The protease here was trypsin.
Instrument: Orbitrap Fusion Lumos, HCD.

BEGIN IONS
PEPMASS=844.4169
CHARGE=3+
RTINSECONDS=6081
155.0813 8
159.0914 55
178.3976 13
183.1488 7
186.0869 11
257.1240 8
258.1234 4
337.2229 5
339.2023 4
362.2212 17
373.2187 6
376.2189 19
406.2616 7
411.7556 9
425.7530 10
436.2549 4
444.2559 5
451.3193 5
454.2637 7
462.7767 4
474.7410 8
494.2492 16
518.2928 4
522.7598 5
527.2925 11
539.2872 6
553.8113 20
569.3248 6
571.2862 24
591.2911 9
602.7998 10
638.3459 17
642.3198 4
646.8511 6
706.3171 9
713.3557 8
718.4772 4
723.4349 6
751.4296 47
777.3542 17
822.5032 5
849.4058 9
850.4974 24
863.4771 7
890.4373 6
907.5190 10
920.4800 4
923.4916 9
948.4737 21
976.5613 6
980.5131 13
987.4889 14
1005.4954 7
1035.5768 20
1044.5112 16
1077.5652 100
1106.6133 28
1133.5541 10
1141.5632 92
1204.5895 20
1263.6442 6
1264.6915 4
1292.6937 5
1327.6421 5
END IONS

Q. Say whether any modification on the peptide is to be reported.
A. Yes. To be listed: a TMTpro tag on the N-terminus, phosphorylation on S3 and oxidation on M16.

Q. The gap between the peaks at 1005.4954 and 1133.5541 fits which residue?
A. The peaks are 128.0587 apart, matching glutamine (Q) with residue mass 128.0586.

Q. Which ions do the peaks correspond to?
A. 373.2187 -> y3 | 444.2559 -> y4 | 591.2911 -> y5 | 706.3171 -> y6 | 777.3542 -> y7 | 890.4373 -> y8 | 987.4889 -> y9 | 494.2492 -> y9^2 | 1044.5112 -> y10 | 522.7598 -> y10^2 | 1141.5632 -> y11 | 571.2862 -> y11^2 | 1327.6421 -> y12 | 406.2616 -> b1 | 569.3248 -> b2 | 849.4058 -> b4 | 948.4737 -> b5 | 1005.4954 -> b6 | 1133.5541 -> b7 | 1204.5895 -> b8 | 527.2925 -> y5-CH4SO | 642.3198 -> y6-CH4SO | 713.3557 -> y7-CH4SO | 923.4916 -> y9-CH4SO | 980.5131 -> y10-CH4SO | 1077.5652 -> y11-CH4SO | 539.2872 -> y11-CH4SO^2 | 1263.6442 -> y12-CH4SO | 638.3459 -> b3-H3PO4 | 751.4296 -> b4-H3PO4 | 850.4974 -> b5-H3PO4 | 907.5190 -> b6-H3PO4 | 1035.5768 -> b7-H3PO4 | 1106.6133 -> b8-H3PO4 | 1292.6937 -> b9-H3PO4 | 920.4800 -> a5 | 155.0813 -> PG internal | 186.0869 -> GQ internal | 257.1240 -> GQA internal | 258.1234 -> AW internal | 339.2023 -> GPLA internal | 436.2549 -> PGPLA internal | 159.0914 -> immonium W

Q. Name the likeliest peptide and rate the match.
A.
1. [TMTpro]-TYS[Phospho]LVGQAWPGPLADM[Oxidation]APTR [almost certain]

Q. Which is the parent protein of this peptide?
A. Linker for activation of T-cells family member 2 (LAT2, Q9GZY6), residues 57 to 76.

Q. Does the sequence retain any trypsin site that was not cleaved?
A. None present.

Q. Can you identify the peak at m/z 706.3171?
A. What appears at m/z 706.3171 is y6, namely the last 6 residues (DMAPTR), charge 1+.